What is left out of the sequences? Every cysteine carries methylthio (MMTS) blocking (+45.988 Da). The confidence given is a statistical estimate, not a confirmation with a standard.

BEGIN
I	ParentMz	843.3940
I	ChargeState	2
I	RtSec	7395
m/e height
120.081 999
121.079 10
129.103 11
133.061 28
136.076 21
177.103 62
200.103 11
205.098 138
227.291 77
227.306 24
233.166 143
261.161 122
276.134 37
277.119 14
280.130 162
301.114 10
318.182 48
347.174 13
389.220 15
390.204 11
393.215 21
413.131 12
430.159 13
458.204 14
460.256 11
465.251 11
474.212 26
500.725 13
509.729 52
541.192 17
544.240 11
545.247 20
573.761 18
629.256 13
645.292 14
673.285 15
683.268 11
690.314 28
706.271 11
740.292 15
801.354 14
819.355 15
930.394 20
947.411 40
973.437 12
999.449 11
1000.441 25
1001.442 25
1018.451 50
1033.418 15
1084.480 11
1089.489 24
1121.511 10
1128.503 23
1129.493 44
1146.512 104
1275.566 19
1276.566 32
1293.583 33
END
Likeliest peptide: LFEGNEEQAAGFLFGG
P(correct): 0.99
Mods: none; Intensity explained: 82%; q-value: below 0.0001; Observed mass: 1684.773 Da; Residues whose order the peaks leave open: L1-F2, G4-E6
What each peak is: imm. F (120.081); y2 (133.061); int. GF-CO (177.103); int. QA (200.103); int. GF (205.098); a2 (233.166); b2 (261.161); int. AGF (276.134); int. FE (277.119); y3 (280.130); int. EGN (301.114); int. GFL (318.182); int. AAGF (347.174); int. AGFL (389.220); b3 (390.204); y4 (393.215); int. EGNE (430.159); int. GFLF (465.251); b5-NH3 (544.240); b6-NH3 (673.285); b6 (690.314); b7 (819.355); b8-NH3 (930.394); b8 (947.411); b9-H2O (1000.441); b9-H2O M+1 (1001.442); b9 (1018.451); b10 (1089.489); b11-H2O (1128.503); b11-NH3 (1129.493); b11 (1146.512); b12-H2O (1275.566); b12 (1293.583)

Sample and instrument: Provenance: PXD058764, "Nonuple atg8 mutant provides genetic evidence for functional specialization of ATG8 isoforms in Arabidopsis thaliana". Organism(s): Arabidopsis thaliana. Sample details: strain: Col-0; material: seedlings, 7-day-old; extract: streptavidin pull-down of biotinylated proteins, on-bead trypsin digest. Proteolysis was carried out with trypsin. Acquired on Orbitrap Exploris 480 with HCD.